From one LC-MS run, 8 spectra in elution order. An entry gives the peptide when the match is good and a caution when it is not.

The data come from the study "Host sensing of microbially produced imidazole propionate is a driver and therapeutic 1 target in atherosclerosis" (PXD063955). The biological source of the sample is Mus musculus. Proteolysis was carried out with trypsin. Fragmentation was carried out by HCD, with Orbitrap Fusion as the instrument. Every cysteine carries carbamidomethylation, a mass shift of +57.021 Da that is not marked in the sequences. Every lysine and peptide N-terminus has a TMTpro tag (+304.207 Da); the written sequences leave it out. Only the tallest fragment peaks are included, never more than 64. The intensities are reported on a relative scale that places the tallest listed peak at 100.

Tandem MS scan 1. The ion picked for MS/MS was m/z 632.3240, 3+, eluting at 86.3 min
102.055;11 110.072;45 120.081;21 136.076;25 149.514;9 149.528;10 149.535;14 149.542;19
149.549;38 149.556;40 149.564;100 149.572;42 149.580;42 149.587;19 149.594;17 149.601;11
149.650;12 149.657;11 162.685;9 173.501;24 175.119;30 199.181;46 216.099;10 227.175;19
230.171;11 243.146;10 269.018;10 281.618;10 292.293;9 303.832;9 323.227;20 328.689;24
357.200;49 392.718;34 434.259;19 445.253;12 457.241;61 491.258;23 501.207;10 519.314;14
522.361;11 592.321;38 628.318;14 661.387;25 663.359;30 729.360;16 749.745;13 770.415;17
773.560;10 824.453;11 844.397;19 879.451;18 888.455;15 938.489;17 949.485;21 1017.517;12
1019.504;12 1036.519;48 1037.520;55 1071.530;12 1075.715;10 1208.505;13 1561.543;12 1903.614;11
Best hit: ELNYNLDTHASTGR 0.99
Identified fragments:
102.055;11 [imm. E] 110.072;45 [imm. H] 120.081;21 [n/a] 136.076;25 [imm. Y] 149.514;9 [n/a] 149.528;10 [n/a] 149.535;14 [n/a] 149.542;19 [n/a]
149.549;38 [n/a] 149.556;40 [n/a] 149.564;100 [n/a] 149.572;42 [n/a] 149.580;42 [n/a] 149.587;19 [n/a] 149.594;17 [n/a] 149.601;11 [n/a]
149.650;12 [n/a] 149.657;11 [n/a] 162.685;9 [n/a] 173.501;24 [n/a] 175.119;30 [y(1)] 199.181;46 [n/a] 216.099;10 [n/a] 227.175;19 [n/a]
230.171;11 [n/a] 243.146;10 [n/a] 269.018;10 [n/a] 281.618;10 [n/a] 292.293;9 [n/a] 303.832;9 [n/a] 323.227;20 [n/a] 328.689;24 [n/a]
357.200;49 [n/a] 392.718;34 [n/a] 434.259;19 [b(1)] 445.253;12 [n/a] 457.241;61 [n/a] 491.258;23 [y(5)] 501.207;10 [n/a] 519.314;14 [n/a]
522.361;11 [n/a] 592.321;38 [n/a] 628.318;14 [y(6)] 661.387;25 [b(3)] 663.359;30 [n/a] 729.360;16 [y(7)] 749.745;13 [n/a] 770.415;17 [n/a]
773.560;10 [n/a] 824.453;11 [b(4)] 844.397;19 [y(8)] 879.451;18 [n/a] 888.455;15 [n/a] 938.489;17 [b(5)] 949.485;21 [n/a] 1017.517;12 [n/a]
1019.504;12 [n/a] 1036.519;48 [n/a] 1037.520;55 [n/a] 1071.530;12 [y(10)] 1075.715;10 [n/a] 1208.505;13 [n/a] 1561.543;12 [n/a] 1903.614;11 [n/a]

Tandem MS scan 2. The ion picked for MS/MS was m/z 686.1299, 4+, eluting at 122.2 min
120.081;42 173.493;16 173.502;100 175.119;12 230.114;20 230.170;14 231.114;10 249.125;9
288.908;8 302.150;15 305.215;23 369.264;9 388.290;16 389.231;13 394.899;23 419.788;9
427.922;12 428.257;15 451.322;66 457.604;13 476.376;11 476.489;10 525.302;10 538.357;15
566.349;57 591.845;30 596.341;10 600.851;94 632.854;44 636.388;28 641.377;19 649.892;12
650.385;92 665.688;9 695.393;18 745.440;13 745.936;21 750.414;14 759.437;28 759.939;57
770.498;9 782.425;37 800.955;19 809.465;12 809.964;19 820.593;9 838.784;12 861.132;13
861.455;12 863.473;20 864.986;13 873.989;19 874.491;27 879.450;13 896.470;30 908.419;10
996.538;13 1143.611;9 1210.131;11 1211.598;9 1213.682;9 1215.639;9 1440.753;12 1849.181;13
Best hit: KTCTTVAFTQVNSEDK 0.99
Identified fragments:
120.081;42 [imm. F] 173.493;16 [n/a] 173.502;100 [n/a] 175.119;12 [n/a] 230.114;20 [int TQ] 230.170;14 [n/a] 231.114;10 [int FT-18] 249.125;9 [int FT]
288.908;8 [n/a] 302.150;15 [n/a] 305.215;23 [whole tag] 369.264;9 [b(1)^2] 388.290;16 [n/a] 389.231;13 [n/a] 394.899;23 [n/a] 419.788;9 [b(2)^2]
427.922;12 [n/a] 428.257;15 [n/a] 451.322;66 [y(1)] 457.604;13 [n/a] 476.376;11 [n/a] 476.489;10 [n/a] 525.302;10 [n/a] 538.357;15 [n/a]
566.349;57 [y(2)] 591.845;30 [b(5)-18^2] 596.341;10 [n/a] 600.851;94 [b(5)^2] 632.854;44 [n/a] 636.388;28 [n/a] 641.377;19 [b(6)-18^2] 649.892;12 [n/a]
650.385;92 [b(6)^2] 665.688;9 [n/a] 695.393;18 [y(3)] 745.440;13 [n/a] 745.936;21 [n/a] 750.414;14 [n/a] 759.437;28 [b(8)^2] 759.939;57 [n/a]
770.498;9 [n/a] 782.425;37 [y(4)] 800.955;19 [b(9)-18^2] 809.465;12 [n/a] 809.964;19 [b(9)^2] 820.593;9 [n/a] 838.784;12 [n/a] 861.132;13 [n/a]
861.455;12 [n/a] 863.473;20 [n/a] 864.986;13 [b(10)-18^2] 873.989;19 [b(10)^2] 874.491;27 [b(10)^2+i] 879.450;13 [y(5)-17] 896.470;30 [y(5)] 908.419;10 [n/a]
996.538;13 [n/a] 1143.611;9 [n/a] 1210.131;11 [n/a] 1211.598;9 [n/a] 1213.682;9 [n/a] 1215.639;9 [n/a] 1440.753;12 [n/a] 1849.181;13 [n/a]

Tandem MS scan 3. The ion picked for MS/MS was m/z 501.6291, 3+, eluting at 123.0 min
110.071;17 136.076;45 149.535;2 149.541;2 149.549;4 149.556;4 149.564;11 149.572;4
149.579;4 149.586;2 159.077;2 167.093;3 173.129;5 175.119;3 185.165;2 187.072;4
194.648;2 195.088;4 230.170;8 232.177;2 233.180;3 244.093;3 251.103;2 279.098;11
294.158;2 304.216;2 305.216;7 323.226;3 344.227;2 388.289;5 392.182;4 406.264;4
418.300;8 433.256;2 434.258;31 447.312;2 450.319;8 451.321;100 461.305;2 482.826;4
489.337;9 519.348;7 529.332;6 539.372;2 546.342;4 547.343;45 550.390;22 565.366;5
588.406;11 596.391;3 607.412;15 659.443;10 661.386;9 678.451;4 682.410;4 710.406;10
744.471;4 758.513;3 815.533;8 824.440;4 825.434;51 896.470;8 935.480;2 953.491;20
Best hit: ELYDAGVK 0.99
Identified fragments:
110.071;17 [n/a] 136.076;45 [imm. Y] 149.535;2 [n/a] 149.541;2 [n/a] 149.549;4 [n/a] 149.556;4 [n/a] 149.564;11 [n/a] 149.572;4 [n/a]
149.579;4 [n/a] 149.586;2 [n/a] 159.077;2 [int DA-28] 167.093;3 [n/a] 173.129;5 [n/a] 175.119;3 [n/a] 185.165;2 [n/a] 187.072;4 [int DA]
194.648;2 [n/a] 195.088;4 [n/a] 230.170;8 [n/a] 232.177;2 [n/a] 233.180;3 [n/a] 244.093;3 [int DAG] 251.103;2 [int YD-28] 279.098;11 [int YD]
294.158;2 [n/a] 304.216;2 [n/a] 305.216;7 [whole tag] 323.226;3 [n/a] 344.227;2 [n/a] 388.289;5 [n/a] 392.182;4 [int LYD] 406.264;4 [a(1)]
418.300;8 [n/a] 433.256;2 [n/a] 434.258;31 [b(1)] 447.312;2 [n/a] 450.319;8 [n/a] 451.321;100 [y(1)] 461.305;2 [n/a] 482.826;4 [n/a]
489.337;9 [n/a] 519.348;7 [a(2)] 529.332;6 [b(2)-18] 539.372;2 [n/a] 546.342;4 [n/a] 547.343;45 [b(2)] 550.390;22 [y(2)] 565.366;5 [n/a]
588.406;11 [n/a] 596.391;3 [n/a] 607.412;15 [y(3)] 659.443;10 [n/a] 661.386;9 [n/a] 678.451;4 [y(4)] 682.410;4 [a(3)] 710.406;10 [b(3)]
744.471;4 [n/a] 758.513;3 [n/a] 815.533;8 [n/a] 824.440;4 [n/a] 825.434;51 [b(4)] 896.470;8 [b(5)] 935.480;2 [b(6)-18] 953.491;20 [b(6)]

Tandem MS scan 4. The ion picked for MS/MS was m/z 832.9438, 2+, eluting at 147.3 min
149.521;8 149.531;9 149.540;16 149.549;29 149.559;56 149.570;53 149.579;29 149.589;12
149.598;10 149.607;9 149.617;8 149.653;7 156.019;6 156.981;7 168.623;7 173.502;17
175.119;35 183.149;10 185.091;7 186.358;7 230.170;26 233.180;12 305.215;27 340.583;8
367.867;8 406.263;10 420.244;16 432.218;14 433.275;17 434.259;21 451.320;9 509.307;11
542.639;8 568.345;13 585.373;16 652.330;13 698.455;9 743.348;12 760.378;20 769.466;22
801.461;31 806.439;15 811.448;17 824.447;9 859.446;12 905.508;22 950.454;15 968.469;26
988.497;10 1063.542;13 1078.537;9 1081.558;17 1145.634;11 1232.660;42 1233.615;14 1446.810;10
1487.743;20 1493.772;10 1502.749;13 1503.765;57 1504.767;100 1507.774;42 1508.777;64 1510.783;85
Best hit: QMIEVPNCITR 0.90
Identified fragments:
149.521;8 [n/a] 149.531;9 [n/a] 149.540;16 [n/a] 149.549;29 [n/a] 149.559;56 [n/a] 149.570;53 [n/a] 149.579;29 [n/a] 149.589;12 [n/a]
149.598;10 [n/a] 149.607;9 [n/a] 149.617;8 [n/a] 149.653;7 [n/a] 156.019;6 [n/a] 156.981;7 [n/a] 168.623;7 [n/a] 173.502;17 [n/a]
175.119;35 [y(1)] 183.149;10 [n/a] 185.091;7 [n/a] 186.358;7 [n/a] 230.170;26 [n/a] 233.180;12 [n/a] 305.215;27 [whole tag] 340.583;8 [n/a]
367.867;8 [n/a] 406.263;10 [n/a] 420.244;16 [n/a] 432.218;14 [n/a] 433.275;17 [b(1)] 434.259;21 [n/a] 451.320;9 [n/a] 509.307;11 [n/a]
542.639;8 [n/a] 568.345;13 [n/a] 585.373;16 [n/a] 652.330;13 [n/a] 698.455;9 [n/a] 743.348;12 [y(6)-17] 760.378;20 [y(6)] 769.466;22 [n/a]
801.461;31 [n/a] 806.439;15 [b(4)] 811.448;17 [n/a] 824.447;9 [n/a] 859.446;12 [y(7)] 905.508;22 [b(5)] 950.454;15 [n/a] 968.469;26 [n/a]
988.497;10 [y(8)] 1063.542;13 [n/a] 1078.537;9 [n/a] 1081.558;17 [n/a] 1145.634;11 [n/a] 1232.660;42 [n/a] 1233.615;14 [n/a] 1446.810;10 [n/a]
1487.743;20 [n/a] 1493.772;10 [n/a] 1502.749;13 [n/a] 1503.765;57 [n/a] 1504.767;100 [n/a] 1507.774;42 [n/a] 1508.777;64 [n/a] 1510.783;85 [n/a]
Apparently also in the isolation window: ESMATGSIPITVR/2 at m/z 833.46, with 585.37 y(5), 652.33 b(3), 698.46 y(6), 968.47 b(7), 1081.56 b(8), 1145.63 y(11), 1232.66 y(12)

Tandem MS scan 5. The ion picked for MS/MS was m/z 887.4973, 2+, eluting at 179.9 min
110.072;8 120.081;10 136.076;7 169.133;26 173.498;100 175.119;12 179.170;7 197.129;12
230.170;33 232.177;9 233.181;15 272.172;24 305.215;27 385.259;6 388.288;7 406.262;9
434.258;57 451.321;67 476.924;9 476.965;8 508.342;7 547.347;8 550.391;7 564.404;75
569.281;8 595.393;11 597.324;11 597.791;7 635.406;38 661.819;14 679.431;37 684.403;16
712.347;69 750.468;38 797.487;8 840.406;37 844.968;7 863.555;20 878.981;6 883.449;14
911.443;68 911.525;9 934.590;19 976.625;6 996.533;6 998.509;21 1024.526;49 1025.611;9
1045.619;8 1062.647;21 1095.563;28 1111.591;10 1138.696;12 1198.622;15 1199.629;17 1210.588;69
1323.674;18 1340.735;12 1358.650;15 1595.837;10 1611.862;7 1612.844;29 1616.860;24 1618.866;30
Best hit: EYDQALADLK 0.99
Identified fragments:
110.072;8 [n/a] 120.081;10 [n/a] 136.076;7 [imm. Y] 169.133;26 [n/a] 173.498;100 [n/a] 175.119;12 [n/a] 179.170;7 [n/a] 197.129;12 [n/a]
230.170;33 [n/a] 232.177;9 [n/a] 233.181;15 [n/a] 272.172;24 [n/a] 305.215;27 [whole tag] 385.259;6 [n/a] 388.288;7 [n/a] 406.262;9 [a(1)]
434.258;57 [b(1)] 451.321;67 [y(1)] 476.924;9 [n/a] 476.965;8 [n/a] 508.342;7 [n/a] 547.347;8 [n/a] 550.391;7 [n/a] 564.404;75 [y(2)]
569.281;8 [n/a] 595.393;11 [n/a] 597.324;11 [b(2)] 597.791;7 [n/a] 635.406;38 [n/a] 661.819;14 [n/a] 679.431;37 [y(3)] 684.403;16 [n/a]
712.347;69 [b(3)] 750.468;38 [y(4)] 797.487;8 [n/a] 840.406;37 [b(4)] 844.968;7 [n/a] 863.555;20 [y(5)] 878.981;6 [parent-17^2] 883.449;14 [a(5)]
911.443;68 [b(5)] 911.525;9 [n/a] 934.590;19 [y(6)] 976.625;6 [n/a] 996.533;6 [a(6)] 998.509;21 [n/a] 1024.526;49 [b(6)] 1025.611;9 [n/a]
1045.619;8 [y(7)-17] 1062.647;21 [y(7)] 1095.563;28 [b(7)] 1111.591;10 [n/a] 1138.696;12 [n/a] 1198.622;15 [n/a] 1199.629;17 [n/a] 1210.588;69 [b(8)]
1323.674;18 [b(9)] 1340.735;12 [y(9)] 1358.650;15 [n/a] 1595.837;10 [n/a] 1611.862;7 [n/a] 1612.844;29 [n/a] 1616.860;24 [n/a] 1618.866;30 [n/a]
Apparently also in the isolation window: ELHINLIPSK/2 at m/z 886.55, with 635.41 y(3), 684.40 b(3), 797.49 b(4), 911.53 b(5)

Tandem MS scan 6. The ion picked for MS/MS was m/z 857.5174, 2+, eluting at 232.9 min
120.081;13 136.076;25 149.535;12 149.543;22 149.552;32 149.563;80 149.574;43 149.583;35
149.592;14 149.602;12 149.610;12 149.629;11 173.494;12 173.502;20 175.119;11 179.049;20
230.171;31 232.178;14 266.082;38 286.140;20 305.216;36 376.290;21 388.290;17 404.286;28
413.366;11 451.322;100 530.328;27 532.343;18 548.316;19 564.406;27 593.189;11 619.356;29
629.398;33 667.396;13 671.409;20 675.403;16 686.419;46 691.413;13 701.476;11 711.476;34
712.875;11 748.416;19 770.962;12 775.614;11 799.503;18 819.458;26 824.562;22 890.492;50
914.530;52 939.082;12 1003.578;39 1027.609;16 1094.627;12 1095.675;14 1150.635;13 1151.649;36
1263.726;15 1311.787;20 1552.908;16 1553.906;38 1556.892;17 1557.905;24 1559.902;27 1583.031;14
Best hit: VGASEAALFLK 0.90
Identified fragments:
120.081;13 [imm. F] 136.076;25 [n/a] 149.535;12 [n/a] 149.543;22 [n/a] 149.552;32 [n/a] 149.563;80 [n/a] 149.574;43 [n/a] 149.583;35 [n/a]
149.592;14 [n/a] 149.602;12 [n/a] 149.610;12 [n/a] 149.629;11 [n/a] 173.494;12 [n/a] 173.502;20 [n/a] 175.119;11 [n/a] 179.049;20 [n/a]
230.171;31 [n/a] 232.178;14 [n/a] 266.082;38 [n/a] 286.140;20 [n/a] 305.216;36 [whole tag] 376.290;21 [a(1)] 388.290;17 [n/a] 404.286;28 [b(1)]
413.366;11 [n/a] 451.322;100 [y(1)] 530.328;27 [n/a] 532.343;18 [b(3)] 548.316;19 [n/a] 564.406;27 [y(2)] 593.189;11 [n/a] 619.356;29 [n/a]
629.398;33 [n/a] 667.396;13 [n/a] 671.409;20 [n/a] 675.403;16 [n/a] 686.419;46 [n/a] 691.413;13 [n/a] 701.476;11 [n/a] 711.476;34 [y(3)]
712.875;11 [n/a] 748.416;19 [b(5)] 770.962;12 [n/a] 775.614;11 [n/a] 799.503;18 [n/a] 819.458;26 [b(6)] 824.562;22 [y(4)] 890.492;50 [b(7)]
914.530;52 [n/a] 939.082;12 [n/a] 1003.578;39 [b(8)] 1027.609;16 [n/a] 1094.627;12 [n/a] 1095.675;14 [y(7)] 1150.635;13 [b(9)] 1151.649;36 [n/a]
1263.726;15 [b(10)] 1311.787;20 [n/a] 1552.908;16 [n/a] 1553.906;38 [n/a] 1556.892;17 [n/a] 1557.905;24 [n/a] 1559.902;27 [n/a] 1583.031;14 [n/a]

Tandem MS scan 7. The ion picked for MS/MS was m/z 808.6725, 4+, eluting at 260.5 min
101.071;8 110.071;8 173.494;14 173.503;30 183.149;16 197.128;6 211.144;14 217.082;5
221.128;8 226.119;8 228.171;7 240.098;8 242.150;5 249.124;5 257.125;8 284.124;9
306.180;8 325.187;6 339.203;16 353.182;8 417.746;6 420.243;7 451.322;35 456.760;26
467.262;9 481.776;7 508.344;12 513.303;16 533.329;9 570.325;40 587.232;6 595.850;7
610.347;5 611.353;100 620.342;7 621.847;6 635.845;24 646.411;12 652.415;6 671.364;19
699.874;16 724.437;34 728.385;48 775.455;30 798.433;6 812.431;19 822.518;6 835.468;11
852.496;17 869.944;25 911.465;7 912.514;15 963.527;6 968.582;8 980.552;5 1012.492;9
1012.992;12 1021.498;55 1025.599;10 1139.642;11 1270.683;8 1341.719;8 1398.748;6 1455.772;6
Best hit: DIIEHLNMAGGPADTSDPLQQICK 0.99
Identified fragments:
101.071;8 [imm. Q] 110.071;8 [imm. H] 173.494;14 [n/a] 173.503;30 [n/a] 183.149;16 [int PL-28] 197.128;6 [n/a] 211.144;14 [int PL] 217.082;5 [int DT]
221.128;8 [n/a] 226.119;8 [int GPA] 228.171;7 [n/a] 240.098;8 [n/a] 242.150;5 [int LQ] 249.124;5 [n/a] 257.125;8 [int QQ] 284.124;9 [int PAD]
306.180;8 [y(2)^2] 325.187;6 [n/a] 339.203;16 [int PLQ] 353.182;8 [n/a] 417.746;6 [n/a] 420.243;7 [b(1)] 451.322;35 [y(1)] 456.760;26 [b(5)^2]
467.262;9 [int PLQQ] 481.776;7 [n/a] 508.344;12 [n/a] 513.303;16 [b(6)^2] 533.329;9 [b(2)] 570.325;40 [b(7)^2] 587.232;6 [int PADTSD] 595.850;7 [y(7)^2]
610.347;5 [n/a] 611.353;100 [y(2)] 620.342;7 [n/a] 621.847;6 [n/a] 635.845;24 [b(8)^2] 646.411;12 [b(3)] 652.415;6 [n/a] 671.364;19 [b(9)^2]
699.874;16 [b(10)^2] 724.437;34 [y(3)] 728.385;48 [b(11)^2] 775.455;30 [b(4)] 798.433;6 [n/a] 812.431;19 [b(13)^2] 822.518;6 [n/a] 835.468;11 [y(4)-17]
852.496;17 [y(4)] 869.944;25 [b(14)^2] 911.465;7 [b(15)-18^2] 912.514;15 [b(5)] 963.527;6 [y(5)-17] 968.582;8 [n/a] 980.552;5 [y(5)] 1012.492;9 [b(17)-18^2]
1012.992;12 [b(17)-17^2] 1021.498;55 [b(17)^2] 1025.599;10 [b(6)] 1139.642;11 [b(7)] 1270.683;8 [b(8)] 1341.719;8 [b(9)] 1398.748;6 [b(10)] 1455.772;6 [b(11)]

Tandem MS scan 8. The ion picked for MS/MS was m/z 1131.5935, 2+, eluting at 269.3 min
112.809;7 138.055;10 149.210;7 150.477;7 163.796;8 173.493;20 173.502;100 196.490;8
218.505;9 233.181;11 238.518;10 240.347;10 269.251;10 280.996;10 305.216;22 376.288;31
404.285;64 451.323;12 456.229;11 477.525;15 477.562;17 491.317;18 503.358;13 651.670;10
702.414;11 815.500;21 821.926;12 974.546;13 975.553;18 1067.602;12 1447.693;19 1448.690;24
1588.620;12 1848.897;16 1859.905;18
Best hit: VSPNLPCVVQEGAMVMAR 0.60
Identified fragments:
112.809;7 [n/a] 138.055;10 [n/a] 149.210;7 [n/a] 150.477;7 [n/a] 163.796;8 [n/a] 173.493;20 [n/a] 173.502;100 [n/a] 196.490;8 [n/a]
218.505;9 [n/a] 233.181;11 [n/a] 238.518;10 [n/a] 240.347;10 [n/a] 269.251;10 [n/a] 280.996;10 [n/a] 305.216;22 [whole tag] 376.288;31 [a(1)]
404.285;64 [b(1)] 451.323;12 [n/a] 456.229;11 [int PCVV] 477.525;15 [n/a] 477.562;17 [n/a] 491.317;18 [b(2)] 503.358;13 [n/a] 651.670;10 [n/a]
702.414;11 [b(4)] 815.500;21 [b(5)] 821.926;12 [n/a] 974.546;13 [n/a] 975.553;18 [n/a] 1067.602;12 [n/a] 1447.693;19 [y(13)] 1448.690;24 [y(13)+i]
1588.620;12 [n/a] 1848.897;16 [n/a] 1859.905;18 [n/a]